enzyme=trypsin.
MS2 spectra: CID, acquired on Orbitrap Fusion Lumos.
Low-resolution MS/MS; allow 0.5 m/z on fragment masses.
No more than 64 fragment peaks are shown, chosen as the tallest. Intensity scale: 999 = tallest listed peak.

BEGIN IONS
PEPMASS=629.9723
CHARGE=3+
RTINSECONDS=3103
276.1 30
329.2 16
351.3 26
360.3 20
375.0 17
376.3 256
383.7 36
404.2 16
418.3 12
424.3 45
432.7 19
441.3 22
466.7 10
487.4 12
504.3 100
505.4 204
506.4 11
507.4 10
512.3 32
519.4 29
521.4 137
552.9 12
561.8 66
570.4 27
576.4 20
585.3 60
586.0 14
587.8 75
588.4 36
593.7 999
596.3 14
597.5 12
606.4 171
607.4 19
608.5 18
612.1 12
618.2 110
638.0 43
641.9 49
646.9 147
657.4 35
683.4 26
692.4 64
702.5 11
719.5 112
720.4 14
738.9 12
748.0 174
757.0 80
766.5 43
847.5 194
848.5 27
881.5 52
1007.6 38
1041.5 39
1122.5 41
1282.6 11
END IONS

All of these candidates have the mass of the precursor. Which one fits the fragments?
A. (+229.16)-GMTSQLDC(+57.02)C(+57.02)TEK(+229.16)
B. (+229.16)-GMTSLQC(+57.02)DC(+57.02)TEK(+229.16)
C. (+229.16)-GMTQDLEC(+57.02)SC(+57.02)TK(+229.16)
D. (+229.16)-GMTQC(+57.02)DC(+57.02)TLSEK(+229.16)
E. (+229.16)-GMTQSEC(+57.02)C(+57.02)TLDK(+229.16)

B fits best.

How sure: 99%
Peaks accounted for: 360.3 = b5^2+ | 376.3 = y1 | 383.7 = y4^2+ | 418.3 = b2 | 424.3 = b6^2+ | 441.3 = y5^2+ | 504.3 = b7^2+ | 505.4 = y2 | 506.4 = y2 iso1 | 512.3 = y6-H2O^2+ | 519.4 = b3 | 521.4 = y6^2+ | 561.8 = b8^2+ | 585.3 = y7^2+ | 606.4 = y3 or b4 | 683.4 = b10-H2O^2+ | 692.4 = b10^2+ | 719.5 = b5 | 720.4 = b5 iso1 | 748.0 = b11-H2O^2+ | 757.0 = b11^2+ | 766.5 = y4 | 847.5 = b6 | 848.5 = b6 iso1 | 881.5 = y5 | 1007.6 = b7 | 1041.5 = y6 | 1122.5 = b8